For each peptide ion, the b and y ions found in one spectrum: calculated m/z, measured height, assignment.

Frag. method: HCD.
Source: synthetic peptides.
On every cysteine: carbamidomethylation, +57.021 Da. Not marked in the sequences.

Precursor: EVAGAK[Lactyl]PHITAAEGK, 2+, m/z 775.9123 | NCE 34
<pre>
147.113:84 <y1>
204.134:279 <y2>
229.118:229 <b2>
300.155:60 <b3>
333.177:64 <y3>
357.177:69 <b4>
404.214:72 <y4>
413.725:53 <y8^2>
428.214:61 <b5>
462.251:76 <y9^2>
475.251:79 <y5>
562.309:53 <y10^2>
576.299:225 <y6>
597.828:17 <y11^2>
626.338:79 <y12^2>
628.330:49 <b6>
661.857:160 <y13^2>
689.383:128 <y7>
711.391:27 <y14^2>
826.442:130 <y8>
862.442:48 <b8>
923.495:999 <y9>
975.526:41 <b9>
1076.573:26 <b10>
1123.611:114 <y10>
1147.611:75 <b11>
1194.648:56 <y11>
1218.648:52 <b12>
1251.669:172 <y12>
1322.706:172 <y13>
1347.690:43 <b13>
1404.712:18 <b14>
</pre>

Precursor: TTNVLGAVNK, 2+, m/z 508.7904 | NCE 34
<pre>
147.113:528 <y1>
203.103:624 <b2>
261.156:555 <y2>
317.146:297 <b3>
360.224:237 <y3>
416.214:150 <b4>
431.261:130 <y4>
488.283:774 <y5>
601.367:999 <y6>
657.357:191 <b7>
700.435:231 <y7>
814.478:471 <y8>
</pre>

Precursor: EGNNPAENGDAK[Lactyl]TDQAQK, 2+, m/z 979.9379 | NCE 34
<pre>
147.113:213 <y1>
187.071:38 <b2>
275.171:222 <y2>
301.114:213 <b3>
346.208:409 <y3>
415.157:304 <b4>
474.267:535 <y4>
512.210:60 <b5>
583.247:114 <b6>
589.294:515 <y5>
690.342:967 <y6>
712.290:106 <b7>
724.337:15 <y13^2>
772.863:482 <y14^2>
826.333:32 <b8>
890.458:479 <y7>
961.495:760 <y8>
998.381:18 <b10>
1069.418:50 <b11>
1076.522:242 <y9>
1133.543:890 <y10>
1247.586:999 <y11>
1269.534:26 <b12>
1370.582:21 <b13>
1376.629:592 <y12>
1447.666:327 <y13>
1544.719:788 <y14>
1658.762:21 <y15>
</pre>

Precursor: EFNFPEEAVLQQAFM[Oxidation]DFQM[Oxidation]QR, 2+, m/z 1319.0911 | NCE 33
<pre>
175.119:999 <y1>
277.118:722 <b2>
303.178:419 <y2>
391.161:884 <b3>
450.213:311 <y3>
578.271:412 <y4>
725.340:674 <y5>
1134.471:211 <y8>
1205.508:501 <y9>
1461.625:499 <y11>
</pre>